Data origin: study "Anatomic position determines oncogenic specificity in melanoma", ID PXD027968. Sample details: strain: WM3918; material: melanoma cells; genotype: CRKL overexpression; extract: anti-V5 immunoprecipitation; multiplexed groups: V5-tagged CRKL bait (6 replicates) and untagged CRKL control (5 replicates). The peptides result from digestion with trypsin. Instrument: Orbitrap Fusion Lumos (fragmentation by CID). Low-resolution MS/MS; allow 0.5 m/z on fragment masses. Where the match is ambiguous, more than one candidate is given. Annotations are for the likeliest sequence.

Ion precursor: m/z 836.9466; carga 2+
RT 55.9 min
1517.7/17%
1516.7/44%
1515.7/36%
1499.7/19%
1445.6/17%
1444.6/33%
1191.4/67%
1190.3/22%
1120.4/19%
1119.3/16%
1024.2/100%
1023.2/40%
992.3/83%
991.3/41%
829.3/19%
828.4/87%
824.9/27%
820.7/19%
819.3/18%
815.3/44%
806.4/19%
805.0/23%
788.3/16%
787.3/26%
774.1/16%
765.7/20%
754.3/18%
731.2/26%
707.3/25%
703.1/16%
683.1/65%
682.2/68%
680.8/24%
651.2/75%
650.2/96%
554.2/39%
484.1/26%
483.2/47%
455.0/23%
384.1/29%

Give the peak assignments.
650.2 is y5; 682.2 is b5; 483.2 is b3; 991.3 is y8; 554.2 is b4; 384.1 is b2; 1190.3 is y10; 1119.3 is y9

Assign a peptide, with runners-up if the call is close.
(tmt)-PGVAQPEDTVQFR
Probability: 0.99

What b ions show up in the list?
b2, b3, b4 and b5.

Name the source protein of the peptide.
Large ribosomal subunit protein uL23m (MRPL23, Q16540), residues 31 to 43.

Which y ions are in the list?
y5, y8, y9 and y10.